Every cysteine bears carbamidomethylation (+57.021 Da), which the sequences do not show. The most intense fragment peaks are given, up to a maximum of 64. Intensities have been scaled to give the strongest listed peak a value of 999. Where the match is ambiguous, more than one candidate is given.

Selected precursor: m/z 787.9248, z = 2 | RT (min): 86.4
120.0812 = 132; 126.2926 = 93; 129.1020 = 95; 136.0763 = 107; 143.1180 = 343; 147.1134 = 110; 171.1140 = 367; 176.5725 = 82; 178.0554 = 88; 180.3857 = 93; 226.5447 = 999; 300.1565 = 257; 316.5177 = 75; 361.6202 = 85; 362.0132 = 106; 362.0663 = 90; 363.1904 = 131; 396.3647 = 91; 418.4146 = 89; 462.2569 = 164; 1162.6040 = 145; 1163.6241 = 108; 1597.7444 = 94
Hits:
1. GLELSTNLWVVSEK [very likely, 90%]
Modifications: none; Molecular formula: C71H115N17O23; Matched intensity: 41%; Order taken from the database: G1-L2, S5-V10, S12-E13
Fragment matches: 129.1020: y1-H2O+, 143.1180: a2+, 147.1134: y1+, 171.1140: b2+, 300.1565: b3+, 363.1904: y3+, 462.2569: y4+, 1162.6040: y10+

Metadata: organism=Fervidobacterium changbaicum. Conditions of this sample: strain: CBS-1; genome: CP026721. Cleavage enzyme: trypsin. The instrument used was Orbitrap Exploris 480.